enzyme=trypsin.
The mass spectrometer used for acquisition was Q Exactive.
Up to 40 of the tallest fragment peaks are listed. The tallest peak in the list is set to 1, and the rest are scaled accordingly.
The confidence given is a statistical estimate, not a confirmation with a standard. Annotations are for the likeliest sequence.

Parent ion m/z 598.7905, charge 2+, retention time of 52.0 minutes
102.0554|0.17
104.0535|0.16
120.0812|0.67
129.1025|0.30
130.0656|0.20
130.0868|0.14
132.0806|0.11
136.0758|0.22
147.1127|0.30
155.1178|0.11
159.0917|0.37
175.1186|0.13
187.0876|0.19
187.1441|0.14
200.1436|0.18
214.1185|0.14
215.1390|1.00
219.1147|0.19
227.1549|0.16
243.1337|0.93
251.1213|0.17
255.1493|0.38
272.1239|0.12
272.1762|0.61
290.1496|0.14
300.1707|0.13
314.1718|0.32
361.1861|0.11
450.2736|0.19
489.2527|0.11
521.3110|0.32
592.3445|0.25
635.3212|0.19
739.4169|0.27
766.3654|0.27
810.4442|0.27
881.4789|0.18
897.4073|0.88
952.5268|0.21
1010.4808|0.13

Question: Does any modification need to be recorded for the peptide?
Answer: Modifications to report: none.

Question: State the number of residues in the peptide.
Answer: Residues: 9.

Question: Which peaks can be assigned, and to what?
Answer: y1 +R = 175.1186, y5 = 635.3212, y6 +M = 766.3654, y7 +M = 897.4073, y8 +I = 1010.4808, b2 +WI = 300.1707, a2 = 272.1762, imm(M) = 104.0535, imm(F) = 120.0812, imm(W) = 159.0917

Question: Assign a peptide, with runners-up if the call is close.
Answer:
  WIMMANQFR | 99%
Another precursor seems to contribute: IEAAAFAAGFVK (2+), giving y1 = 147.1127, b2 = 243.1337, b3 = 314.1718, y4 = 450.2736, y5 = 521.3110, y6 = 592.3445, y7 = 739.4169, y8 = 810.4442, y10 = 952.5268